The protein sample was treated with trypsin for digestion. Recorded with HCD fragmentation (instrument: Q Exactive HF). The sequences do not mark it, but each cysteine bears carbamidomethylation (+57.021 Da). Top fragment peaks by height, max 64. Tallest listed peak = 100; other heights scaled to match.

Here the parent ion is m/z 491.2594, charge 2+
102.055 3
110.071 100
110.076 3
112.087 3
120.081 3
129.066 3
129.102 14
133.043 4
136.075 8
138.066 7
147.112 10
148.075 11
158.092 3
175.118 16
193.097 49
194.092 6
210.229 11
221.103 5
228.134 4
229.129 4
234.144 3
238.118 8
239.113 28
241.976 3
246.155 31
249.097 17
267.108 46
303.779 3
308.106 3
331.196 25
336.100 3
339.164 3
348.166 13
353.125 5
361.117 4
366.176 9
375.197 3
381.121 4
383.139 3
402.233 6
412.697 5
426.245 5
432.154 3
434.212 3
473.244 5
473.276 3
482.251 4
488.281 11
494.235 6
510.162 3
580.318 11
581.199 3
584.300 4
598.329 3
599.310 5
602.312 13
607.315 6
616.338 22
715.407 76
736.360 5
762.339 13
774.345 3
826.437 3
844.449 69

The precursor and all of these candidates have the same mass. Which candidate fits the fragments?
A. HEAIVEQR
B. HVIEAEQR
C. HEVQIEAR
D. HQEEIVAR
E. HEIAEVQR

The answer is C. Ion types: b and y; matched: 4 for A, 2 for B, 12 for C, 4 for D and 4 for E.

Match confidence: confident, 99%
Interpreted peaks: y1 +R 175.118 | y2 +A 246.155 | y3 +E 375.197 | y4 +I 488.281 | y5 +Q 616.338 | y6 +V 715.407 | y7 +E 844.449 | b2 +HE 267.108 | b3 +V 366.176 | b4 +Q 494.235 | b5 +I 607.315 | b6 +E 736.360 | y1-NH3 158.092 | y2-NH3 229.129 | y5-H2O 598.329 | y5-NH3 599.310 | y7-H2O 826.437 | b2-H2O 249.097 | b3-H2O 348.166 | a2 239.113 | parent-H2O 2+ 482.251 | int VQ 228.134 | immonium E 102.055 | immonium H 110.071 | immonium R-NH3 112.087